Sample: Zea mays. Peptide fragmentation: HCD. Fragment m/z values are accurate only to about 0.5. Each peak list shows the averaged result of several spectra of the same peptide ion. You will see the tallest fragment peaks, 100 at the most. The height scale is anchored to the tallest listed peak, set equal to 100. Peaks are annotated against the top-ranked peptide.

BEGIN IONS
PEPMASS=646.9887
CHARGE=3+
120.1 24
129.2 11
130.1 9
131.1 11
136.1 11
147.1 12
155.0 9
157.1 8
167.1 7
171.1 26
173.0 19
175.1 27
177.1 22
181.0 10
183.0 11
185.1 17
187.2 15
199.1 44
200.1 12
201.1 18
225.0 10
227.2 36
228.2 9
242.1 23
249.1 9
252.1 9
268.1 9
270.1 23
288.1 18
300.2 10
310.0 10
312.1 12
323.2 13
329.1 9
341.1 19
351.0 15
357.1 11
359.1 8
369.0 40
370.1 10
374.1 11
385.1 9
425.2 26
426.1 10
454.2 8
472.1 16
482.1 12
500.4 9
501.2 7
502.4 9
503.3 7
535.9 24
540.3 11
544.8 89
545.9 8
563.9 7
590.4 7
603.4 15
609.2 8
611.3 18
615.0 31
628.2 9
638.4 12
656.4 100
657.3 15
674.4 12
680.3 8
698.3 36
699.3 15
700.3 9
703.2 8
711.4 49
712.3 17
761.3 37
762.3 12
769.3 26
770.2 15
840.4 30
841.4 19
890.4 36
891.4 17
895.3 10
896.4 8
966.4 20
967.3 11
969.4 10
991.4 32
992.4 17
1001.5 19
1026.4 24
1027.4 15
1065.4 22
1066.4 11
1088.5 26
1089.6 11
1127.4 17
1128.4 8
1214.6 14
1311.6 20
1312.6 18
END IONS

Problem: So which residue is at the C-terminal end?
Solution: R, arginine.

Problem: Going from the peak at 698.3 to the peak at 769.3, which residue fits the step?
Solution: gap=71.0; residue=alanine (A); residue mass=71.0

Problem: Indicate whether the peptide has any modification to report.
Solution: Modifications to report: none.

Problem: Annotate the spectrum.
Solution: y1-H2O or y2^2 at 157.1, a2 at 173.0, y1 at 175.1, b2 at 201.1, b3-H2O at 270.1, b3 at 288.1, y2 at 312.1, y3 at 425.2, y3 13C at 426.1, y4 at 540.3, y5 at 611.3, b6 at 628.2, y13^2 at 656.4, y6-H2O at 680.3, y6 at 698.3, y6 13C at 699.3, y14-H2O^2 at 711.4, y7 at 769.3, y7 13C at 770.2, y8 at 840.4, y8 13C at 841.4, y9 at 969.4, y10 at 1026.4, y10 13C at 1027.4, y12 at 1214.6, y13 at 1311.6, y13 13C at 1312.6

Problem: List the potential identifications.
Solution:
#1 EASVLQPSTGEAASADIHR | 99%

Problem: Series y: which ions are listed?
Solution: y1, y2, y3, y4, y5, y6, y7, y8, y9, y10, y12 and y13.